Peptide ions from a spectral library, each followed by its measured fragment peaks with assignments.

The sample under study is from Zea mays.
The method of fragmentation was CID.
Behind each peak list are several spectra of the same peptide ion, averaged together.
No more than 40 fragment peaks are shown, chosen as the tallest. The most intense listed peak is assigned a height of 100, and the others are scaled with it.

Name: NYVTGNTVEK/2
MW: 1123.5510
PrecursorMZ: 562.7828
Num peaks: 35
233.0871 7
235.1426 2
250.1128 39 a2
258.1383 4 y2-H2O
276.1503 5 y2
278.1091 17 b2
315.1273 4
354.1723 2
356.1506 5
359.1631 2 b3-H2O
374.1624 6 TGNT internal
375.2176 3 y3
377.1765 14 b3
410.1951 2
427.2240 3
428.2081 3
445.2324 4
455.2164 8
456.2047 3
476.2640 5 y4
545.7492 6
554.2811 5
555.2687 2
572.2921 3 y5-H2O
590.3052 7 y5
602.2671 4
647.3268 32 y6
730.3618 5 y7-H2O
748.3730 100 y7
758.3592 4
829.4293 6 y8-H2O
847.4405 77 y8
857.4227 2
1010.5031 5 y9
1020.4855 13
How sure: high, 99%